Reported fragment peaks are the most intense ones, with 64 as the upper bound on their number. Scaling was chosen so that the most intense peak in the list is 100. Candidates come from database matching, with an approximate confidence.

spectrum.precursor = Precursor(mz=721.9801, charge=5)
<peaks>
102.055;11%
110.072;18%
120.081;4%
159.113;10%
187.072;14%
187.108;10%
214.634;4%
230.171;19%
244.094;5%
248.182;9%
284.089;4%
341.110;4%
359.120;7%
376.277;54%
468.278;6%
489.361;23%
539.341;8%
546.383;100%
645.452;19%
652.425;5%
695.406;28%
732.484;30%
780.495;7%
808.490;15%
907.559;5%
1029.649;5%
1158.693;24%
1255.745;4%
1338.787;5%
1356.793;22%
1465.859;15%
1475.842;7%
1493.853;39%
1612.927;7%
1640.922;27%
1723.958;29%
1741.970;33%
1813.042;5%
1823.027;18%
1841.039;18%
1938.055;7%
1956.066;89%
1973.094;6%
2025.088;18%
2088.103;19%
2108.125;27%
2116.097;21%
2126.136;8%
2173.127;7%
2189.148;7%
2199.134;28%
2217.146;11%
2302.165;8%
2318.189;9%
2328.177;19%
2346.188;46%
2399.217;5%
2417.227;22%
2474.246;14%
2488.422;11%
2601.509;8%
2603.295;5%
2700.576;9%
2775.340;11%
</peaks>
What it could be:
  (tmt)-SGLK(tmt)ANEPTHFTVDC(cam)TEAGEGDVSVGIK(tmt) - firm
Modified residues: a TMT 6/10/11-plex tag on the N-terminus, a TMT 6/10/11-plex tag on K4, carbamidomethylation on C15 and a TMT 6/10/11-plex tag on K28 | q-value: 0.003 | From protein: Filamin-B (FLNB, O75369) | Protein positions: 755-782 | Species: Homo sapiens | Stretches of unproven order: S1-N6, G21-D22
Peaks accounted for: y_3 = 546.383 | b_14 = 1956.066 | y_1 = 376.277 | b_17 = 2346.188 | b_10 = 1493.853 | b_12 = 1741.970 | y_5 = 732.484 | b_12-H2O = 1723.958 | b_16-H2O = 2199.134 | b_11 = 1640.922 | b_7 = 1158.693 | y_2 = 489.361 | b_9 = 1356.793 | b_18 = 2417.227 | b_15 = 2116.097 | b_17-H2O = 2328.177 | y_4 = 645.452 | a_15 = 2088.103 | intact tag = 230.171 | b_13-H2O = 1823.027 | b_13 = 1841.039 | imm H = 110.072 | a_10 = 1465.859 | GE internal = 187.072 | b_19 = 2474.246 | imm E = 102.055 | b_16 = 2217.146 | b_22 = 2775.340 | VS-CO internal = 159.113 | VS internal = 187.108 | a_17 = 2318.189 | b_14-H2O = 1938.055 | a_11 = 1612.927 | GEGD internal = 359.120 | a_16 = 2189.148 | b_10-H2O = 1475.842 | b_20 = 2603.295 | b_6 = 1029.649 | NE internal = 244.094 | b_9-H2O = 1338.787 | a_13 = 1813.042 | b_18-H2O = 2399.217 | b_8 = 1255.745 | imm F = 120.081

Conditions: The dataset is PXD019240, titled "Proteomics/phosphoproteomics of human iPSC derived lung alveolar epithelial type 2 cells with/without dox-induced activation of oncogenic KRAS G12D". This sample is of Homo sapiens origin. Sample details: strain: iPSC line with NKX2-1 GFP and SFTPC tdTomato reporters; material: iPSC-derived alveolar epithelial type 2 cells; genotype: doxycycline-inducible KRAS G12D in AAVS1; extract: whole proteome; tmt mix: doxycycline vs vehicle. The peptides result from digestion with trypsin. Measured on Q Exactive HF-X. These are deconvoluted peaks, so an ion of higher charge, the precursor included, can appear at its 1+ m/z.